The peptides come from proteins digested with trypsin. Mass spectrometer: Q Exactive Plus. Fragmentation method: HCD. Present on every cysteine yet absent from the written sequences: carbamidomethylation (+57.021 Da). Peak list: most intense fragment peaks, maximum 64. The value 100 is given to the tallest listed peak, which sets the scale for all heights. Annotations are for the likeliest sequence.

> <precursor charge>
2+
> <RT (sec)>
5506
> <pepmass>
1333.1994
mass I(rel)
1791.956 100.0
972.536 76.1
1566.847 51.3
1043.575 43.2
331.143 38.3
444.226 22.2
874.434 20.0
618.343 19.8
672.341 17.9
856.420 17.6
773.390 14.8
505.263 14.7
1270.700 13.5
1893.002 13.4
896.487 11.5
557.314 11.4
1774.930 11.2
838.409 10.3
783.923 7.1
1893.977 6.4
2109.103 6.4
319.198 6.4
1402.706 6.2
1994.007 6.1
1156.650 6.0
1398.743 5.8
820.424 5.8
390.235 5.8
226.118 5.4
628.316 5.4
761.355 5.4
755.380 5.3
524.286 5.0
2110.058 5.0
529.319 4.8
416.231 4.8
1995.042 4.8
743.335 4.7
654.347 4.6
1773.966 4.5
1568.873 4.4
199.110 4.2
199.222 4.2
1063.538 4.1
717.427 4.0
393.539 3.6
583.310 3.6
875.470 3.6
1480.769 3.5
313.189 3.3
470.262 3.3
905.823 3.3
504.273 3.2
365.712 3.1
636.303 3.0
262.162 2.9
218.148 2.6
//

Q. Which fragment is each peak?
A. 218.148 is y2, 319.198 is y3, 390.235 is y4, 505.263 is y5, 618.343 is y6, 717.427 is y7, 875.470 is y9, 972.536 is y10, 1043.575 is y11, 1156.650 is y12, 1270.700 is y13, 1398.743 is y14, 1566.847 is y16, 783.923 is y16²⁺, 1791.956 is y18, 896.487 is y18²⁺, 1893.002 is y19, 2109.103 is y21, 331.143 is b3, 444.226 is b4, 557.314 is b5, 672.341 is b6, 773.390 is b7, 874.434 is b8, 1773.966 is y18-H2O, 1774.930 is y18-NH3, 755.380 is b7-H2O, 856.420 is b8-H2O, 416.231 is a4, 529.319 is a5, 199.110 is int. TP, 226.118 is int. PQ, 313.189 is int. AQI, 470.262 is int. QILD, 524.286 is int. PAQNI, 583.310 is int. PSAVID

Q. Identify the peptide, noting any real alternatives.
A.
#1 MAQILDTTPQPAQNIAPSAVIDATAK, very high